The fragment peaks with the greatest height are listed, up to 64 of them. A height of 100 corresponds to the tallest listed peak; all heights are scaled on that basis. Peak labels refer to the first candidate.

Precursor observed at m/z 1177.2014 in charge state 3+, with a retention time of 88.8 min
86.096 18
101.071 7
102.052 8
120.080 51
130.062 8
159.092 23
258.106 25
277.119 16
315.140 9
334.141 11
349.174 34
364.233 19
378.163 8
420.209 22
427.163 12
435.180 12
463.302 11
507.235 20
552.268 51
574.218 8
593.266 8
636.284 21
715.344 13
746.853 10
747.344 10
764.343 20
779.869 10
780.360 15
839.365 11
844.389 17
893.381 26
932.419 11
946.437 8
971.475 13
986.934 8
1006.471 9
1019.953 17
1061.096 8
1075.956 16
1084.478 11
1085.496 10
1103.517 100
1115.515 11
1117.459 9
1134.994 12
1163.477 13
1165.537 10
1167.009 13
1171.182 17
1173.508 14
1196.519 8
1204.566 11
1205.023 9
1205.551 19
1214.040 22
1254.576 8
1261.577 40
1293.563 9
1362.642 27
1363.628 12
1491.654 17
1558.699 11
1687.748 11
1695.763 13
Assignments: 349.174 (y3), 420.209 (y4), 507.235 (y5), 636.284 (y6), 764.343 (y8), 893.381 (y9), 1006.471 (y10), 1103.517 (y11), 552.268 (y11²⁺), 1204.566 (y12), 1261.577 (y13), 1362.642 (y14), 1491.654 (y15), 1695.763 (y17), 364.233 (b3), 463.302 (b4), 971.475 (b8), 1115.515 (b10), 715.344 (b12²⁺), 1558.699 (b13), 779.869 (b13²⁺), 1687.748 (b14), 844.389 (b14²⁺), 946.437 (b16²⁺), 1019.953 (b17²⁺), 1084.478 (b18²⁺), 1134.994 (b19²⁺), 1214.040 (b21²⁺), 1085.496 (y11-H2O), 1075.956 (b18-NH3²⁺), 1205.023 (b21-H2O²⁺), 1205.551 (b21-NH3²⁺), 1171.182 (precursor-H2O³⁺), 258.106 (internal QE), 277.119 (internal EF), 334.141 (internal EFG), 378.163 (internal FET), 86.096 (imm. L/I), 101.071 (imm. Q), 120.080 (imm. F), 159.092 (imm. W)
Candidate sequences:
1. LLHVTEYDGSWQEEFGFETGTPIEGAESASDK, probability 99%
Mods: none; Error: -0.6 ppm; Matched intensity: 78%; Backbone bonds with an ion: 21 of 31; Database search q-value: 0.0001; From protein: A-type ATP synthase subunit I (atpI, I3R1C6); Residues: 31-62; Species: Haloferax mediterranei; Residues whose order the peaks leave open: L1-H3, T5-D8, G9-S10, W11-Q12, G25-A26, S30-K32

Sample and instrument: Biological source: Haloferax mediterranei ATCC 33500. The study characterises the membrane proteome of the haloarchaeon Haloferax mediterranei grown anaerobically with nitrate (denitrifying conditions). Membranes were solubilised with Triton X-100 into micelles, which were enriched for denitrification enzymes by two anion-exchange chromatography steps, and the crude extract and eluates were analysed by LC-MS/MS. The protease used was trypsin. Fragmentation was carried out by CID.